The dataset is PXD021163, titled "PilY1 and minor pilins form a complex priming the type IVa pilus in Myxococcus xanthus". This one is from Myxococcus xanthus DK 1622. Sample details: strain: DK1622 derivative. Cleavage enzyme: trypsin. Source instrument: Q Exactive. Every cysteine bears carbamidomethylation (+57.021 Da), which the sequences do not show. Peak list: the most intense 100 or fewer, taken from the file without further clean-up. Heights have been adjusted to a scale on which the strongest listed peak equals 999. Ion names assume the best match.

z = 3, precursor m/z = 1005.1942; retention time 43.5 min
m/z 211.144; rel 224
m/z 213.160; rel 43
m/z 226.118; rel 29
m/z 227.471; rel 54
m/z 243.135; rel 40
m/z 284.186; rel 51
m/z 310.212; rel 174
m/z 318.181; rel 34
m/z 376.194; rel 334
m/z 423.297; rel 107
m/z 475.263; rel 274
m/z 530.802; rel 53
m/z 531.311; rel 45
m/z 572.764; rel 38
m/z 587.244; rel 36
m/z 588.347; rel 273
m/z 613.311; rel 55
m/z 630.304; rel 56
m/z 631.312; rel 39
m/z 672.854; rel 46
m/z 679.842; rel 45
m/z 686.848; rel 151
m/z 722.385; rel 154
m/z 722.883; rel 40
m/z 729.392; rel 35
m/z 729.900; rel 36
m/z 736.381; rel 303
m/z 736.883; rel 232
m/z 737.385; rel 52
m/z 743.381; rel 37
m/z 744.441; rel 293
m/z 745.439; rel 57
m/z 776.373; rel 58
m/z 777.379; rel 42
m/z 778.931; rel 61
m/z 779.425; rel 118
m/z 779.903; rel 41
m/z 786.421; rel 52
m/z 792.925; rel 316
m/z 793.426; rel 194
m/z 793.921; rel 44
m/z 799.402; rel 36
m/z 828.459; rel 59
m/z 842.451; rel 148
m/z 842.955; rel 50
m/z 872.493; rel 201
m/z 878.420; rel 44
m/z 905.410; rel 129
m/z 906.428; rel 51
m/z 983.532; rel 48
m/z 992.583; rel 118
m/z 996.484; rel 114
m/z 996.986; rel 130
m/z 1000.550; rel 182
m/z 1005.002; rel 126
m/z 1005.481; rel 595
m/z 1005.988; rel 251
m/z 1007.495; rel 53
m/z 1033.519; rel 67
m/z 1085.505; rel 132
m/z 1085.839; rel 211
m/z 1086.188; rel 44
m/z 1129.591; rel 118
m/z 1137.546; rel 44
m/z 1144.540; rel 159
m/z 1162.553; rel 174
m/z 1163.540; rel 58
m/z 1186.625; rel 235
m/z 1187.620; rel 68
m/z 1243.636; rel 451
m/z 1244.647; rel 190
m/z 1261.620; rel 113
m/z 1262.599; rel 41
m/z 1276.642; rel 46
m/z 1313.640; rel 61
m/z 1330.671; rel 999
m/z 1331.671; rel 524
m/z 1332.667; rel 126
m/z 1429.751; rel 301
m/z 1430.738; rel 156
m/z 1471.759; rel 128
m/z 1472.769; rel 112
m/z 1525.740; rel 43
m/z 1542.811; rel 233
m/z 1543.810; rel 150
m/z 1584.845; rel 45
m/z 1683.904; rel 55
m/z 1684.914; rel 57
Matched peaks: y3 +SNR 376.194 | y4 +V 475.263 | y5 +I 588.347 | y7 +GV 744.441 | y8 +Q 872.493 | y9 +Q 1000.550 | y10 +E 1129.591 | y11 +G 1186.625 | y12 +G 1243.636 | y13 +S 1330.671 | y14 +V 1429.751 | y15 +L 1542.811 | b3 +LGF 318.181 | b6 +TGH 613.311 | b7 +Y 776.373 | b8 +E 905.410 | b9 +K 1033.519 | b10 +E 1162.553 | b11++ +P 630.304 | b12++ +L 686.848 | b13 +V 1471.759 | b13++ 736.381 | b14 +L 1584.845 | b14++ 792.925 | b15 +V 1683.904 | b15++ 842.451 | y9-NH3 983.532 | y13-NH3 1313.640 | b10-H2O 1144.540 | int. PL 211.144 | int. LV 213.160 | int. PLV 310.212 | int. PLVL 423.297 | b13++ iso1 736.883 | b13++ iso2 737.385 | y7 iso1 745.439 | b7 iso1 777.379 | b14++ iso1 793.426 | b14++ iso2 793.921 | b15++ iso1 842.955 | y11 iso1 1187.620 | y12 iso1 1244.647 | y13 iso1 1331.671 | y13 iso2 1332.667 | b13 iso1 1472.769 | y15 iso1 1543.810 | b15 iso1 1684.914
ID: LGFTGHYEKEPLVLVSGGEQQGVIVSNR
P(correct): 99%
Other candidates: none in contention
Modified residues: none
Formula: C134H213N37O42
Monoisotopic mass: 3012.5669 Da
Precursor error: -2.0 ppm
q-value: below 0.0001
Protein match: OmpA domain protein (MXAN_5042, Q1D2C6)
Precursor neutral mass: 3012.561 Da